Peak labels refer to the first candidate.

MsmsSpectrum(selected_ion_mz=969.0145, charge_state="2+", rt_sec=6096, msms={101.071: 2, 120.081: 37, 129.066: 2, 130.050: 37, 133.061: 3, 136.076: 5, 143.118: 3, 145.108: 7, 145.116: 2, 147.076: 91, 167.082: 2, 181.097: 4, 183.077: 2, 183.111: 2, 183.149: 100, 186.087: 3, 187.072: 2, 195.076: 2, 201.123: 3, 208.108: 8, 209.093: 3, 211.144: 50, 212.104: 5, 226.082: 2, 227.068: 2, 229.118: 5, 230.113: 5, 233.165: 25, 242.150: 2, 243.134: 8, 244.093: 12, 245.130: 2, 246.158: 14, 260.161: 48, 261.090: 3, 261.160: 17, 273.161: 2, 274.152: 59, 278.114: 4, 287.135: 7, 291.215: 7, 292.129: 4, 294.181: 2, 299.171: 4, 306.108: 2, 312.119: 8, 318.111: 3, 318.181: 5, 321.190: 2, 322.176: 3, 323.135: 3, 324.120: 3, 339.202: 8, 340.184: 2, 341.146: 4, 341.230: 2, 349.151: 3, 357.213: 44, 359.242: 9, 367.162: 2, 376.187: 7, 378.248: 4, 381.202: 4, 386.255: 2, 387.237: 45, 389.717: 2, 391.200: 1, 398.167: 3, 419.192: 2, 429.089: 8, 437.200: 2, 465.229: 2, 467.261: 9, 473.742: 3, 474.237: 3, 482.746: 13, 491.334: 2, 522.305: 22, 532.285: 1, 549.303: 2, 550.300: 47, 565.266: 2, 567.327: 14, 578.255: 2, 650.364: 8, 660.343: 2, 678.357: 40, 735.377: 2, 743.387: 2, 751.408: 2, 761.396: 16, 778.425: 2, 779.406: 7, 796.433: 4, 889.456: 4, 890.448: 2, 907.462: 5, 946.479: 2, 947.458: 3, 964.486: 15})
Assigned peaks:
* 183.149 = internal-PL-CO
* 147.076 = y1
* 274.152 = b1
* 211.144 = internal-PL
* 260.161 = y2
* 550.300 = b3
* 387.237 = b2
* 357.213 = y3
* 678.357 = b4
* 130.050 = y1-NH3
* 120.081 = imm. F
* 233.165 = internal-IF-CO
* 522.305 = a3
* 261.160 = internal-IF
* 761.396 = b5-H2O
* 964.486 = b7
* 246.158 = a1
* 244.093 = internal-DQ
* 359.242 = a2
* 467.261 = y4-H2O
* 650.364 = a4
* 243.134 = y2-NH3
* 339.202 = y3-H2O
* 779.406 = b5
* 376.187 = internal-FLD
* 287.135 = internal-TQG
* 145.108 = tag ion
* 907.462 = b6
* 230.113 = internal-QT
* 212.104 = internal-QT-H2O
* 136.076 = imm. Y
* 229.118 = internal-LD
* 318.181 = internal-GIF
* 341.146 = internal-DQP
* 299.171 = internal-QGI
* 889.456 = b6-H2O
* 292.129 = internal-YQ
* 201.123 = internal-LD-CO
* 186.087 = internal-QG
* 947.458 = b7-NH3
* 101.071 = imm. Q
* 242.150 = y2-H2O
* 129.066 = y1-H2O
* 340.184 = y3-NH3
* 751.408 = a5
* 946.479 = b7-H2O
* 660.343 = b4-H2O
* 532.285 = b3-H2O
Call: (itraq4)-EIYQTQGIFLDQPLQ
Estimated probability: 0.99
Other contenders: n/a
Elemental formula: C86[13C]3H137N20[15N]O27; Theoretical neutral mass: 1936.0064 Da; Mass error: +4.2 ppm; Bonds covered: 10 of 14; Taxon: Homo sapiens; Neutral mass: 1936.014 Da; Order not shown by the fragments: I8-Q12

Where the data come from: The sample was obtained from Homo sapiens. Sample conditions: strain: HCT116; material: cells; health: colorectal cancer; itraq mix: metastatic clone (116, 117) vs non-metastatic parent clone (114, 115). The digestion used trypsin. The data come from LTQ Orbitrap Velos.